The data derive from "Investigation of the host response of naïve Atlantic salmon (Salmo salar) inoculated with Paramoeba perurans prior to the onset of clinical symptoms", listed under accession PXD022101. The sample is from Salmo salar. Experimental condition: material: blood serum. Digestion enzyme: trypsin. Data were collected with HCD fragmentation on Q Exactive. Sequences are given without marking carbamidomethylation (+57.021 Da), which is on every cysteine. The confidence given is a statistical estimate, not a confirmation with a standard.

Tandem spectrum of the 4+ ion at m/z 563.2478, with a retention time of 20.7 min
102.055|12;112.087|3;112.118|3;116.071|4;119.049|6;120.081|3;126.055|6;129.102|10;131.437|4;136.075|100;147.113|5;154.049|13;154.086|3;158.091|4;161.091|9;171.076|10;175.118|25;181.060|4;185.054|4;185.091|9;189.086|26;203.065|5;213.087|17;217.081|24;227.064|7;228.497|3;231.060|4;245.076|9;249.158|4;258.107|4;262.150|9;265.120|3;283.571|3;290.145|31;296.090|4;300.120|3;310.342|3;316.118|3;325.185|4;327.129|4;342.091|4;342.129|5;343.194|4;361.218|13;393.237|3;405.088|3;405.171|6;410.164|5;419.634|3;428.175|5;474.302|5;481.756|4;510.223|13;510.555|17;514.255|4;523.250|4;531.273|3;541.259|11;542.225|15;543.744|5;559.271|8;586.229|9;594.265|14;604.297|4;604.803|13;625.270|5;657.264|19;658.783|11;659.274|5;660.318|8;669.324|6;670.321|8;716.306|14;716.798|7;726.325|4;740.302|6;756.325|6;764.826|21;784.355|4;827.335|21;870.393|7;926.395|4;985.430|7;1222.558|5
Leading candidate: TSEGALYPDETTDAEKHDDR
Est. probability: 99%
Chemical formula: C92H140N26O40; Bond coverage: 14 of 19; Source protein: ferroxidase (cp, A0A1S3KL83); Position in protein: 132-151; Observed mass: 2248.962 Da; Order not shown by the fragments: T1-S2, E3-L6, A14-E15
Peaks accounted for:
175.12	y1+ +R
290.15	y2+ +D
405.17	y3+ +D
542.23	y4+ +H
670.32	y5+ +K
870.39	y7+ +AE
985.43	y8+ +D
543.74	y9++ +T
594.27	y10++ +T
658.78	y11++ +E
716.31	y12++ +D
764.83	y13++ +P
510.22	y13+++
189.09	b2+ +TS
559.27	b6+
158.09	y1-NH3+
171.08	b2-H2O+
300.12	b3-H2O+
428.18	b5-H2O+
541.26	b6-H2O+
161.09	a2+
531.27	a6+
185.09	int. PD-CO
203.07	int. DD-CO
213.09	int. PD
217.08	int. SE
227.06	int. DE-H2O
231.06	int. DD
245.08	int. DE
258.11	int. EGA
342.13	int. PDE
102.06	E immonium
112.09	R-NH3 immonium
136.08	Y immonium
510.56	y13+++ M+1